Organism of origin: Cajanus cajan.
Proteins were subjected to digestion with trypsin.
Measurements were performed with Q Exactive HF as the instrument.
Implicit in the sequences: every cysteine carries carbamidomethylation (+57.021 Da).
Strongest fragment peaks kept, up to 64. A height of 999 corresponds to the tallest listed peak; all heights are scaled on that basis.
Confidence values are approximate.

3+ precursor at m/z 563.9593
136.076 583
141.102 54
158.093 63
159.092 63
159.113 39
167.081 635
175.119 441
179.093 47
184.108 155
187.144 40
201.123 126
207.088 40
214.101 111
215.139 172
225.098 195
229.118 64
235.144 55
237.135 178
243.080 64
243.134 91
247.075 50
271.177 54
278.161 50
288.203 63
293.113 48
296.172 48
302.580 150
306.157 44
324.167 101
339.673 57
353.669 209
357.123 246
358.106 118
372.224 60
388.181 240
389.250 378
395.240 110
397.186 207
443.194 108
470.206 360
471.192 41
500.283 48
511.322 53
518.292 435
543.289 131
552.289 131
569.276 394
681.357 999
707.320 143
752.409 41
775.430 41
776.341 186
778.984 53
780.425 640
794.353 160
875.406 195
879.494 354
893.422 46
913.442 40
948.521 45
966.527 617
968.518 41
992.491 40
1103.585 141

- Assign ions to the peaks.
  175.119: y1
288.203: y2
389.250: y3
518.292: y4
681.357: y5
780.425: y6
879.494: y7
966.527: y8
1103.585: y9
158.093: y1-NH3
271.177: y2-NH3
372.224: y3-NH3
500.283: y4-H2O
948.521: y8-H2O
543.289: y9-H2O 2+
243.080: b2-NH3
357.123: b3-H2O
358.106: b3-NH3
470.206: b4-H2O
471.192: b4-NH3
569.276: b5-H2O
707.320: b6-NH3
353.669: b6-H2O 2+
794.353: b7-NH3
397.186: b7-H2O 2+
893.422: b8-NH3
992.491: b9-NH3
187.144: int(TL-CO)
201.123: int(DL-CO)
207.088: int(HS-H2O)
215.139: int(TL)
225.098: int(HS)
229.118: int(DL)
237.135: int(VH)
247.075: int(MD)
293.113: int(YE)
306.157: int(VHS-H2O)
324.167: int(VHS)
136.076: Y immonium

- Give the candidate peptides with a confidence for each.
  QMDLVHSVVYETLR
P(correct): 99%
Alternatives: none in contention